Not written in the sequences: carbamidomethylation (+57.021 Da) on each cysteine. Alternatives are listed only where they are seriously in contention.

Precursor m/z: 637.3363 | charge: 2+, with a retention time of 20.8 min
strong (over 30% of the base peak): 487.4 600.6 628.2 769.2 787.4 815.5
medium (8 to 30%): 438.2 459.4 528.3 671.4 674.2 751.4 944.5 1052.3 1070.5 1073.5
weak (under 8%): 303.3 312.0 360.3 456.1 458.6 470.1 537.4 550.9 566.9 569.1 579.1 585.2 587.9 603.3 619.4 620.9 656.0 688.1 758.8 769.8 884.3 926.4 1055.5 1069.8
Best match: VTEEGSALPSVGK
Confidence in the match: confident, 99%
Alternatives: none close
Modified residues: none | Chemical formula: C54H92N14O21 | Share of listed intensity explained: 74% | Cleavages seen: 9 of 12 | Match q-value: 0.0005 | Neutral mass: 1272.658 Da | Stretches of unproven order: G5-S6, P9-S10, G12-K13
Ion assignments:
- 303.3: y3
- 459.4: b4
- 487.4: y5
- 528.3: y11-H2O^2
- 537.4: y11^2
- 585.2: b6-H2O
- 587.9: y12^2
- 600.6: y6
- 603.3: b6
- 628.2: precursor-H2O^2
- 671.4: y7
- 674.2: b7
- 787.4: b8
- 815.5: y9
- 926.4: y10-H2O
- 944.5: y10
- 1055.5: y11-H2O
- 1070.5: b11
- 1073.5: y11

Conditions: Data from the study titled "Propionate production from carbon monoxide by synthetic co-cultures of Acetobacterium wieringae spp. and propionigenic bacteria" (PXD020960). The study covers Acetobacterium wieringae and Anaerotignum neopropionicum DSM 3847. Experimental condition: strain: Acetobacterium wieringae strain JM + Anaerotignum neopropionicum DSM 3847; material: cell pellet; treatment: carbon monoxide with 20 mM acetate; medium: basal medium with 1 mM formate, 0.1 g/L yeast extract, 20 mM acetate, CO/N2/CO2 (50:30:20) headspace; time: day 15; extract: SDS lysate, in-gel trypsin digest; fraction: gel slice 3. Protease used: trypsin. Setup: LTQ Orbitrap, CID. Fragment masses are of low resolution, good to about 0.5 m/z.